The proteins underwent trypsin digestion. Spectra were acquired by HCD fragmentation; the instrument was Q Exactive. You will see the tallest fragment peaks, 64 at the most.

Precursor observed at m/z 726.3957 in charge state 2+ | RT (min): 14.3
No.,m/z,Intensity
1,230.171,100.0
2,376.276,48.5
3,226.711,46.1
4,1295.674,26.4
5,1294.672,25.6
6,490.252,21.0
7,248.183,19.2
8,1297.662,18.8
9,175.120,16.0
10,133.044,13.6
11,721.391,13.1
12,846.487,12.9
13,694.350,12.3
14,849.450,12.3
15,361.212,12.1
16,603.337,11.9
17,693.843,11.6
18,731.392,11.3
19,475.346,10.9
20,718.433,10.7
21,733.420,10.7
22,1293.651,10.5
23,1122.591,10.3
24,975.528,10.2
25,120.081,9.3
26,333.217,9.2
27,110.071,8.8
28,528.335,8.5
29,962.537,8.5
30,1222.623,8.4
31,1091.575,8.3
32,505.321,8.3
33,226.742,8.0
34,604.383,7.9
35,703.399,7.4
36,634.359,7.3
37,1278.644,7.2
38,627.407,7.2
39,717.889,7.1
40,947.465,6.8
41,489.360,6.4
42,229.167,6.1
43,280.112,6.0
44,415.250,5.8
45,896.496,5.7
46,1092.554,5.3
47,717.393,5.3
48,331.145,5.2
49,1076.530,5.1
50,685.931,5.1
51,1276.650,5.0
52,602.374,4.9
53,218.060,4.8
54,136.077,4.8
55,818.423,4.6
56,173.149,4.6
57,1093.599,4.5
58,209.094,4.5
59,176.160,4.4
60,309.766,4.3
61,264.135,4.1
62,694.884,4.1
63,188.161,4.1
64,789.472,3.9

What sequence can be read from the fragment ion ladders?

In neutral form, the 2+ precursor at m/z 726.3957 has a mass of 1450.777 Da.

Reading the y ions from the C-terminus, with water plus a proton (19.018) as the start:
y1 376.276: +357.258 = K(+229.16)
y2 505.321: +129.045 = E
y3 634.359: +129.038 = E
y4 721.391: +87.032 = S
y5 849.450: +128.059 = Q
y6 962.537: +113.087 = L/I
y7 1091.575: +129.038 = E
Subtracting the last y ion from MH+: 360.21 = M with the terminal +229.16

b series, read from the N-terminus, starting from a proton (1.007):
b1 361.212: +360.205 = M with the terminal +229.16
b2 490.252: +129.040 = E
b3 603.337: +113.085 = L/I
b4 731.392: +128.055 = Q
b5 818.423: +87.031 = S
b6 947.465: +129.042 = E
What is left from the last b ion to MH+ less water: 486.31 = a gap consistent with E + K(+229.16)

This spectrum was matched to (+229.16)-MELQSEEK(+229.16), which has a computed mass of 1450.774 Da. The ladders do not distinguish L from I.

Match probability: 90%
Ion assignments:
m/z 230.171: tag ion
m/z 333.217: a1+
m/z 361.212: b1+
m/z 376.276: y1+
m/z 490.252: b2+
m/z 505.321: y2+
m/z 603.337: b3+
m/z 634.359: y3+
m/z 703.399: a4+
m/z 717.393: precursor-H2O++
m/z 717.889: precursor-NH3++
m/z 721.391: y4+
m/z 731.392: b4+
m/z 818.423: b5+
m/z 849.450: y5+
m/z 947.465: b6+
m/z 962.537: y6+
m/z 1076.530: b7+
m/z 1091.575: y7+